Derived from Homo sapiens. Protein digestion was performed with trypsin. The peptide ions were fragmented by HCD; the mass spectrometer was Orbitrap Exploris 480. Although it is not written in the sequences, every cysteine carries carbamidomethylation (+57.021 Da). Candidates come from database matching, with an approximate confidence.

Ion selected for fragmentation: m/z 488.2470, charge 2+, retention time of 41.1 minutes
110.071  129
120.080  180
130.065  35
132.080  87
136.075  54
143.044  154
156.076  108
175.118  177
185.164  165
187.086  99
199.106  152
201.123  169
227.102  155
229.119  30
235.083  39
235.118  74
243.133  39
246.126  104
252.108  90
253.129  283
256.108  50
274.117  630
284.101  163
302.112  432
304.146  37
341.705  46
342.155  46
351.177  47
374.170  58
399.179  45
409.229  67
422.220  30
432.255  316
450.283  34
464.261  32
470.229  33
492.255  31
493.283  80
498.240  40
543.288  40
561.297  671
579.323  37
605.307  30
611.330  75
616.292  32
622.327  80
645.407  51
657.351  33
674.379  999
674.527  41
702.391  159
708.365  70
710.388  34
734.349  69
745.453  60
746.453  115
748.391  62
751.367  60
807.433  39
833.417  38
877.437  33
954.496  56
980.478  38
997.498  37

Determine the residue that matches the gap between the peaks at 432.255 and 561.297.
The peaks are 129.042 apart, matching glutamate (E) with residue mass 129.043.

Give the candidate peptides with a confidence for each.
DWLEGTVR (99%)

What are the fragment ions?
175.12 y1+ | 201.12 internal TV | 243.13 internal LE | 274.12 a2+ | 284.10 b2-H2O+ | 302.11 b2+ | 422.22 y7-NH3++ | 432.26 y4+ | 543.29 y5-H2O+ | 561.30 y5+ | 657.35 y6-NH3+ | 674.38 y6+

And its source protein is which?
Neutrophil cytosol factor 4 (NCF4, Q15080), residues 206 to 213.

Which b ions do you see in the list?
b2.